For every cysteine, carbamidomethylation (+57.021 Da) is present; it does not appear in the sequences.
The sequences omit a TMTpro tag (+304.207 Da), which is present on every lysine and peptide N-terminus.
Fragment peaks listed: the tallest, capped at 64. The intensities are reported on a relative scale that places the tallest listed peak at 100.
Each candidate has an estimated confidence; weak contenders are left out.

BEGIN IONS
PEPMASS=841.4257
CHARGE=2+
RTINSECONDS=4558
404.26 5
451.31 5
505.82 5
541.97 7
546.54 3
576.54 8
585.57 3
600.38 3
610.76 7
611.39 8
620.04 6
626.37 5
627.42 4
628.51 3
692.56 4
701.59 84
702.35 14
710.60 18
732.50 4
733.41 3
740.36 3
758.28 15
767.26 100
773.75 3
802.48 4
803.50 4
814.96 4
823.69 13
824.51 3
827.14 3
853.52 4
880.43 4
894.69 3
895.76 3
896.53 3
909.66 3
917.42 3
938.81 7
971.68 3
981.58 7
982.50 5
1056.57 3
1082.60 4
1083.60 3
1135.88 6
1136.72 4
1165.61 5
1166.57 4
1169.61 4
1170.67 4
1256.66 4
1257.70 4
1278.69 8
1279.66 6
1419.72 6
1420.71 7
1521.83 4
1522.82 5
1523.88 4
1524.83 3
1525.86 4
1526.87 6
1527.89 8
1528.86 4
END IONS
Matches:
1. SAYGGLQTSSYLM: 0.99
Modifications: only the fixed ones; Elemental formula: C68[13C]7H117N15[15N]2O24S; Precursor error: +0.9 ppm; Intensity explained: 26%; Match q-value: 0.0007; Protein: Neurofilament light polypeptide (NEFL, P07196); Order taken from the database: S1-Y3, L12-M13
Interpreted peaks: 600.38 = y5, 701.59 = y6, 1056.57 = y10, 626.37 = b3, 740.36 = b5, 853.52 = b6, 1082.60 = b8, 1169.61 = b9, 1256.66 = b10, 1419.72 = b11, 1083.60 = b8 iso1, 1420.71 = b11 iso1

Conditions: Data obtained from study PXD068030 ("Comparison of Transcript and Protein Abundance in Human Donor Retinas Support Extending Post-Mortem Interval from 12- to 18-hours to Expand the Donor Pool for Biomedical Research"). The specimen is from Homo sapiens. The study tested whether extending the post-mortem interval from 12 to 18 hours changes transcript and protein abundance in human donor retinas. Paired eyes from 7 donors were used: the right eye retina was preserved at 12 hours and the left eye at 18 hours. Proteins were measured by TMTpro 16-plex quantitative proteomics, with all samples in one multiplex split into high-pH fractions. Conditions of this sample: material: retina (macular punch inferior to fovea); mixed in multiplex: post-mortem interval 12 h and 18 h, 7 donors; fraction: high pH fraction 24% acetonitrile. Peptides were generated by digestion with trypsin. Note that the data were acquired on Orbitrap Eclipse with CID fragmentation. Fragment tolerance: 0.5 m/z.